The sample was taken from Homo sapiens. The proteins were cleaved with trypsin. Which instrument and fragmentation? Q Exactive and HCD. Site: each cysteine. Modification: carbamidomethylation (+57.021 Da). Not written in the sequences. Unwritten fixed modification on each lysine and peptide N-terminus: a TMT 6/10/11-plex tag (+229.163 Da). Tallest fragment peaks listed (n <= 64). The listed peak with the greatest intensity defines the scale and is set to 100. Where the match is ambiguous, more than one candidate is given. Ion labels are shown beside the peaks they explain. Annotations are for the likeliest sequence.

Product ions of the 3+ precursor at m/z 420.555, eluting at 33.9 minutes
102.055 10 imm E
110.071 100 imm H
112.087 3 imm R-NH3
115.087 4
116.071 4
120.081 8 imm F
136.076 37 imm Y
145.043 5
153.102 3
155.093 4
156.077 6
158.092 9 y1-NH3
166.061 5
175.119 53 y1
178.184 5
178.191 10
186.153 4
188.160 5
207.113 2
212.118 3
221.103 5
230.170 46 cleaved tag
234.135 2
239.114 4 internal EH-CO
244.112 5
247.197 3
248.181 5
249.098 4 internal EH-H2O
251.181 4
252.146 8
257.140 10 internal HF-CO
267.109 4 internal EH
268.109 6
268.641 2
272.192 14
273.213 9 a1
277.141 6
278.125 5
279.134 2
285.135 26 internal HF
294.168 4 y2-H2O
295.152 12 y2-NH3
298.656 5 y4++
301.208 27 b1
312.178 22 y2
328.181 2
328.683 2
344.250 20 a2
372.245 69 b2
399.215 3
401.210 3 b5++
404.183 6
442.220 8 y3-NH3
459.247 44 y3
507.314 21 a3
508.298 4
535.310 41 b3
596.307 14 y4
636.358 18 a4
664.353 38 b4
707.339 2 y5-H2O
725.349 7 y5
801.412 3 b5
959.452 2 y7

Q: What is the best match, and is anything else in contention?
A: AAYEHFHR
P(correct): 0.99

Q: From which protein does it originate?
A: Periplakin (PPL, O60437), residues 730 to 737.

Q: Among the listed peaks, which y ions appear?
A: y1, y2, y3, y4, y5 and y7.